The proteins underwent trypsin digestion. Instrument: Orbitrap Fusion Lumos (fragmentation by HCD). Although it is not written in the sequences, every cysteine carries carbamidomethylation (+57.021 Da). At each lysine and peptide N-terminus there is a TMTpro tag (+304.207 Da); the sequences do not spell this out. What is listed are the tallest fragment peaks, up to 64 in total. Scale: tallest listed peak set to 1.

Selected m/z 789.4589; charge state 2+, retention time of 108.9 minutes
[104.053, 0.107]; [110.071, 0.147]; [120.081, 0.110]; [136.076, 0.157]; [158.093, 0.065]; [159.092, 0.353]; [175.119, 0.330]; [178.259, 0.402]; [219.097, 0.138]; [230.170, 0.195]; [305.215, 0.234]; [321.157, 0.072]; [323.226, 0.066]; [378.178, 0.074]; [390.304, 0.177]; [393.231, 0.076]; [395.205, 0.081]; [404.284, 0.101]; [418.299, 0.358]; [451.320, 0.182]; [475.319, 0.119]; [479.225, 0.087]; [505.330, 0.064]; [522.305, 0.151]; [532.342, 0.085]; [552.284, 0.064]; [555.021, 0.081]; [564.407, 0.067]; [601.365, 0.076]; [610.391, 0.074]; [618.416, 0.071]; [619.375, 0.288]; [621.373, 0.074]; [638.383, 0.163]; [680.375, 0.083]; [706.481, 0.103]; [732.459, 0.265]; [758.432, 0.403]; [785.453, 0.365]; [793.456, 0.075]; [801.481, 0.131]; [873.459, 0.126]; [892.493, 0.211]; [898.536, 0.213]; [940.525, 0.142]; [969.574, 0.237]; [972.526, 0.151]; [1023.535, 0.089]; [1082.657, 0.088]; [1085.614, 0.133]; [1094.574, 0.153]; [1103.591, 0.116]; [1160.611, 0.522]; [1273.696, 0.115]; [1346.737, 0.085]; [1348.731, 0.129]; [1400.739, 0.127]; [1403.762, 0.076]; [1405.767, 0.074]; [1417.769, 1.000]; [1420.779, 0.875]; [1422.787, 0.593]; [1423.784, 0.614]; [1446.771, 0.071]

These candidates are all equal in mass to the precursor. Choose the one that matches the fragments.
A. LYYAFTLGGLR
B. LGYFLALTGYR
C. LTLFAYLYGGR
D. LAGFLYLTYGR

Best fit: B
Matching the b and y ions to the spectrum gives 4 for A, 14 for B, 4 for C and 7 for D.

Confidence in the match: firm
Peak labels:
120.081	imm. F
136.076	imm. Y
158.093	y1-NH3
175.119	y1
305.215	intact tag
321.157	y2-NH3
378.178	y3-NH3
390.304	a1
395.205	y3
418.299	b1
475.319	b2
479.225	y4-NH3
610.391	a3
638.383	b3
680.375	y6
785.453	b4
793.456	y7
898.536	b5
940.525	y8
969.574	b6
1082.657	b7
1103.591	y9
1160.611	y10